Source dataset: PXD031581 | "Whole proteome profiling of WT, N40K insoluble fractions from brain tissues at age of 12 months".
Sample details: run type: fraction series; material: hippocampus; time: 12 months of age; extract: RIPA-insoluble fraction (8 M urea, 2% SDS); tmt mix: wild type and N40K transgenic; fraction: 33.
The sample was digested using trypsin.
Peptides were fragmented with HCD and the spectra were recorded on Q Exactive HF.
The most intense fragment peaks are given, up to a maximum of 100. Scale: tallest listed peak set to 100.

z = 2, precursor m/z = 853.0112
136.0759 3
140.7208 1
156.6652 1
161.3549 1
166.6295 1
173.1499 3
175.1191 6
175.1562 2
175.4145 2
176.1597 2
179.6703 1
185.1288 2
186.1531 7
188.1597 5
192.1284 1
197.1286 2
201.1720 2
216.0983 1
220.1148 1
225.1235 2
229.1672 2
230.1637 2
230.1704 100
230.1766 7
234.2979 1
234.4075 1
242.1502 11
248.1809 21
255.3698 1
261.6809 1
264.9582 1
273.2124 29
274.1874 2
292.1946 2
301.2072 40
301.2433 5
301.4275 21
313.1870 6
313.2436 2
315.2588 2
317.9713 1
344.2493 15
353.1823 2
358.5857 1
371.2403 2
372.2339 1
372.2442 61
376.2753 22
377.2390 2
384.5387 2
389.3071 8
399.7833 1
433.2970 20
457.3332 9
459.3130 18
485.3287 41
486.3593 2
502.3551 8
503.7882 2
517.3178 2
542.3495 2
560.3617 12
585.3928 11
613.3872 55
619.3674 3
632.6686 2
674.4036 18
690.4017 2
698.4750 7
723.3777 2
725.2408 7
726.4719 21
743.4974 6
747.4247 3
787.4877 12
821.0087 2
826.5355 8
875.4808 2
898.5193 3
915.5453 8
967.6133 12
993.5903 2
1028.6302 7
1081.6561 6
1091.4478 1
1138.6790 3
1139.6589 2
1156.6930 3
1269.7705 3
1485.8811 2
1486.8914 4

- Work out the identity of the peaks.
  - 376.2753: y1
- 301.2072: b1
- 372.2442: b2
- 485.3287: b3
- 613.3872: b4
- 726.4719: b5
- 967.6133: b7
- 1081.6561: b8
- 459.3130: y2-CH4SO
- 560.3617: y3-CH4SO
- 674.4036: y4-CH4SO
- 787.4877: y5-CH4SO
- 915.5453: y6-CH4SO
- 1028.6302: y7-CH4SO
- 1156.6930: y8-CH4SO
- 1269.7705: y9-CH4SO
- 273.2124: a1
- 344.2493: a2
- 457.3332: a3
- 585.3928: a4
- 698.4750: a5
- 821.0087: prec-CH4SO++
- 185.1288: AL internal
- 216.0983: NT internal
- 242.1502: LQ internal
- 313.1870: ALQ internal
- 230.1704: whole tag

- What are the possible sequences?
  [+229.1629]-AALQLQLNTM[+15.9949]K[+229.1629] 0.99

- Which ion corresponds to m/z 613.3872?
  m/z 613.3872 = b4; the first 4 residues (AALQ), charge 1+.